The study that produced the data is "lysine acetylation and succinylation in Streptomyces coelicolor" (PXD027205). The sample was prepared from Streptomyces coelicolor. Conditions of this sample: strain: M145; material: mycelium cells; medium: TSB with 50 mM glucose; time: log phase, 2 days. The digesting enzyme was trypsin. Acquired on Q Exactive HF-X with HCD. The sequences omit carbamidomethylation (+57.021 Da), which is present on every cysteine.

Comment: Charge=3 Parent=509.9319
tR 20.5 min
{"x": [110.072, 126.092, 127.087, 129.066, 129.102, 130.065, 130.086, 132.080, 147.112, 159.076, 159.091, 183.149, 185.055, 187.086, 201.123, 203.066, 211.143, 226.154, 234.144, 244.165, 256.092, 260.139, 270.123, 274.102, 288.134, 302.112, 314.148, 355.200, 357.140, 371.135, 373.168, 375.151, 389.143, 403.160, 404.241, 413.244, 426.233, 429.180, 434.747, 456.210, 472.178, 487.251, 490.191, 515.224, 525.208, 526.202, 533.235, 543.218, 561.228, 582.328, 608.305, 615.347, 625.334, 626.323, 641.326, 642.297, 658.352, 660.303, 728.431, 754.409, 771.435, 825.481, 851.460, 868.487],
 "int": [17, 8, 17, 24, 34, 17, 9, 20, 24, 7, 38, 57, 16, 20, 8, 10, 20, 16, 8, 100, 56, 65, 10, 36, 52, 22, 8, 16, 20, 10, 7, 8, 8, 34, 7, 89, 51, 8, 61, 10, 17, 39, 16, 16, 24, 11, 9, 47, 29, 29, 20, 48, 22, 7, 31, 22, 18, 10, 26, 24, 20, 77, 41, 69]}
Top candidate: TWDSAVPLK(carb)NEPK (prob. 0.90)
Modifications: carbamylation on K9; Explained intensity: 66%; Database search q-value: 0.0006; Taxon: Streptomyces coelicolor; Order taken from the database: T1-W2, N10-E11
Peak identities: 147.112 -> y1 | 244.165 -> y2 | 487.251 -> y4 | 658.352 -> y5 | 771.435 -> y6 | 868.487 -> y7 | 434.747 -> y7^2+ | 288.134 -> b2 | 403.160 -> b3 | 490.191 -> b4 | 561.228 -> b5 | 660.303 -> b6 | 129.102 -> y1-H2O | 130.086 -> y1-NH3 | 226.154 -> y2-H2O | 355.200 -> y3-H2O | 641.326 -> y5-NH3 | 754.409 -> y6-NH3 | 851.460 -> y7-NH3 | 426.233 -> y7-NH3^2+ | 270.123 -> b2-H2O | 472.178 -> b4-H2O | 543.218 -> b5-H2O | 260.139 -> a2 | 533.235 -> a5 | 159.076 -> internal SA | 183.149 -> internal PL-CO | 185.055 -> internal DS-H2O | 203.066 -> internal DS | 211.143 -> internal PL | 256.092 -> internal DSA-H2O | 274.102 -> internal DSA | 302.112 -> internal WD | 371.135 -> internal WDS-H2O | 373.168 -> internal DSAV | 389.143 -> internal WDS | 159.091 -> Imm-W